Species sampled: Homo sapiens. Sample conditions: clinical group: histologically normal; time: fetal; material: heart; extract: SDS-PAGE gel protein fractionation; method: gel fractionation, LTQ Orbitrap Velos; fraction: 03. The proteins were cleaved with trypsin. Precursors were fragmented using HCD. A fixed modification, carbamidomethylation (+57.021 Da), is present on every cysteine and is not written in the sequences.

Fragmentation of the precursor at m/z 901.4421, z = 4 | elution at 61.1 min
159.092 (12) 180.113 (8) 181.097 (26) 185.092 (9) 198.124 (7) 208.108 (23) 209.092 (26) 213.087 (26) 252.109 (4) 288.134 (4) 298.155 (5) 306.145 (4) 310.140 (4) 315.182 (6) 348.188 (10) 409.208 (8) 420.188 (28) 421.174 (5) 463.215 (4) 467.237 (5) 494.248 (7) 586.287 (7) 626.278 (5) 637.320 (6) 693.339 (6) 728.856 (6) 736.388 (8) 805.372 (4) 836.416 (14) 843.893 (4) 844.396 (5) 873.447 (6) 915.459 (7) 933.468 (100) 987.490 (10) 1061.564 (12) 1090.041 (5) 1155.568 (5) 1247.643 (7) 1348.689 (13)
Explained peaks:
y4 348.188
y5 +D 463.215
y6 +Y 626.278
y8 +PL 836.416
y9 +P 933.468
y9^2 467.237
y10 +K 1061.564
y11 +W 1247.643
y12 +T 1348.689
y17^3 637.320
y20^2 +PTA 1090.041
y9-H2O 915.459
b2-H2O 208.108
b2-NH3 209.092
b3-NH3 306.145
b4-H2O 420.188
b4-NH3 421.174
b11-H2O 1155.568
a2 198.124
int. PD-CO 185.092
int. PD 213.087
int. HN 252.109
int. TW 288.134
int. PPD 310.140
int. WK 315.182
int. DPPV 409.208
int. PPLYD 586.287
immonium W 159.092
Candidate: QPPDPPVDVEVHNPTAEAM(+15.99)TITWKPPLYDGGSK - 90%
Formula: C161H244N40O52S
Theoretical neutral mass: 3601.7399 Da
Precursor mass error: -0.2 ppm
Matched intensity: 80%
Precursor neutral mass: 3601.739 Da
Order not fixed by the main ion series: Q1-N13, P14-A16, E17-I21, P26-L27, G30-K33